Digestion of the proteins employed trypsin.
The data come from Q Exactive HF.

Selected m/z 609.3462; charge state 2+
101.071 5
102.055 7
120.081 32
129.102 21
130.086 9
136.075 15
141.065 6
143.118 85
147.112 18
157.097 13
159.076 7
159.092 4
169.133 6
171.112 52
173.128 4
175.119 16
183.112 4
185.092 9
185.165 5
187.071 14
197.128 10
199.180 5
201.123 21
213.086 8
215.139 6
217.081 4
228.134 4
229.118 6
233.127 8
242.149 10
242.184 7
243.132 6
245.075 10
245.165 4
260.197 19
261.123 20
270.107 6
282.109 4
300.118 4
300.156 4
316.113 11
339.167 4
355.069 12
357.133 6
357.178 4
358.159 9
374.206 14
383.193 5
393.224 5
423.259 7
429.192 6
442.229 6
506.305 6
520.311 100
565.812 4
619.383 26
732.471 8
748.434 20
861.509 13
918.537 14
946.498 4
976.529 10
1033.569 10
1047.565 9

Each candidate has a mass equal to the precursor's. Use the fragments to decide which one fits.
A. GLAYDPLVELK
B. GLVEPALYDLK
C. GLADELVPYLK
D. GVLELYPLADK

Option: C; peptide: GLADELVPYLK. Match counts for b and y ions: 6 for A, 4 for B, 12 for C and 2 for D.

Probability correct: 99%
Interpreted peaks: 102.055 (imm(E)), 129.102 (y1-H2O), 130.086 (y1-NH3), 136.075 (imm(Y)), 143.118 (a2), 147.112 (y1), 159.076 (int(AD-CO)), 169.133 (int(VP-CO)), 171.112 (b2), 187.071 (int(AD)), 197.128 (int(VP)), 215.139 (int(EL-CO)), 217.081 (int(DE-CO)), 233.127 (int(PY-CO)), 242.149 (b3), 242.184 (y2-H2O), 243.132 (int(EL)), 245.075 (int(DE)), 260.197 (y2), 261.123 (int(PY)), 300.156 (int(LAD)), 316.113 (int(ADE)), 339.167 (b4-H2O), 357.178 (b4), 358.159 (int(DEL)), 374.206 (int(PYL)), 423.259 (y3), 520.311 (y4), 619.383 (y5), 732.471 (y6), 861.509 (y7), 976.529 (y8), 1047.565 (y9)